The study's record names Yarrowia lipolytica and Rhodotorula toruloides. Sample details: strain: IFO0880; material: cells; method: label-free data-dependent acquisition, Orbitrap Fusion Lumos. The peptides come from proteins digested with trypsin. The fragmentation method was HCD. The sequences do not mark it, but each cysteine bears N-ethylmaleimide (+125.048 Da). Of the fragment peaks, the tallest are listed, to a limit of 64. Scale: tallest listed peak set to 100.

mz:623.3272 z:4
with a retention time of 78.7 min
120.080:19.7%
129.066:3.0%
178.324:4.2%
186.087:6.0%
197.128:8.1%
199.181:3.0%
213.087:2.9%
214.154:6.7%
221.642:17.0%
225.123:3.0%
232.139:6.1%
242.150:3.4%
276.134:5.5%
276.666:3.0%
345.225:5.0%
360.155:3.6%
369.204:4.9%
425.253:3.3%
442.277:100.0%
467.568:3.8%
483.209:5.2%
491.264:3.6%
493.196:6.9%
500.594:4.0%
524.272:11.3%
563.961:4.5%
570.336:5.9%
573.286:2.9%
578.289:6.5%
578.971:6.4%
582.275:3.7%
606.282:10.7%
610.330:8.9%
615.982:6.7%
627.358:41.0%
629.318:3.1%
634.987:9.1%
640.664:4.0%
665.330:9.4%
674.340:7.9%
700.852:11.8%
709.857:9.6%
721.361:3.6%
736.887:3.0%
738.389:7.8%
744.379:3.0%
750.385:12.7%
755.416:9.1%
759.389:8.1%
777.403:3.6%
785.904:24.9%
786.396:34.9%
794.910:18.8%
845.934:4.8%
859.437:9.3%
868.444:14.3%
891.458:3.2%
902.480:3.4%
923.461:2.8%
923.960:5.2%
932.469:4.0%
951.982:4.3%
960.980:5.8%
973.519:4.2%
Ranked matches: {"QLEEVVFDHLHAVAFQGQPLGR": "99%"}
Molecular formula: C113H172N32O32; Precursor mass error: -0.7 ppm; Share of listed intensity explained: 77%; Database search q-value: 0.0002; Residues the ladder does not order: Q1-L2, E3-H11, G21-R22
Labelled peaks: 120.080 [Imm-F], 186.087 [internal QG], 214.154 [a2+], 221.642 [y4++], 225.123 [b2-NH3+], 232.139 [y2+], 242.150 [b2+], 276.134 [internal FQ], 345.225 [y3+], 425.253 [y4-NH3+], 442.277 [y4+], 483.209 [b4-NH3+], 570.336 [y5+], 582.275 [b5-NH3+], 610.330 [y6-NH3+], 627.358 [y6+], 665.330 [b11-H2O++], 674.340 [b11++], 700.852 [b12-H2O++], 709.857 [b12++], 738.389 [y7-NH3+], 750.385 [y20+++], 755.416 [y7+], 759.389 [b13++], 785.904 [b14-H2O++], 786.396 [b14-NH3++], 794.910 [b14++], 859.437 [b15-H2O++], 868.444 [b15++], 902.480 [y8+], 923.461 [b16-H2O++], 923.960 [b16-NH3++], 932.469 [b16++], 951.982 [b17-H2O++], 960.980 [b17++], 973.519 [y9+]